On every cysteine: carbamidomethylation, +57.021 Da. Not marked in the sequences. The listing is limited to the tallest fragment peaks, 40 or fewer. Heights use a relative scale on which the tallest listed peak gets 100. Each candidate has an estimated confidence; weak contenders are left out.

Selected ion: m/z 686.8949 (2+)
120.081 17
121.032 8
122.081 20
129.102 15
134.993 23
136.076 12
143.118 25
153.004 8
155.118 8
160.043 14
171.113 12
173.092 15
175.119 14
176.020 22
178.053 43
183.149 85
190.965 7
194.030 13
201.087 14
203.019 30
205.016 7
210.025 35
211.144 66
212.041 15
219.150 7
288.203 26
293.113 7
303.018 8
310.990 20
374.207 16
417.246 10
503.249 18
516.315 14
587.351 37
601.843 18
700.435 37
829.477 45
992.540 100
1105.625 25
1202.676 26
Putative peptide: AVPLYELAVEIR
Reliability: 99%
Modifications: none; Error: -0.7 ppm; Bond coverage: 10 of 11; From protein: Nephrocystin-3 (Nphp3, Q7TNH6); Species: Mus musculus; Order taken from the database: A1-V2
Assignments: Y immonium (136.08), a_2 (143.12), b_2 (171.11), y_1 (175.12), int. PL-CO (183.15), int. PL (211.14), y_2 (288.20), int. YE (293.11), int. PLY (374.21), y_3 (417.25), int. PLYE (503.25), y_4 (516.32), y_5 (587.35), y_10^2 (601.84), y_6 (700.44), y_7 (829.48), y_8 (992.54), y_9 (1105.63), y_10 (1202.68)

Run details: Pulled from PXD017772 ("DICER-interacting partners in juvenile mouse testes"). The biological material was derived from Mus musculus. Sample details: material: testis lysate; time: 17-18 days postpartum; treatment: anti-DICER immunoprecipitation; extract: immunoprecipitate, on-bead trypsin digest. The protein sample was treated with trypsin for digestion. Acquisition: HCD on Q Exactive HF-X.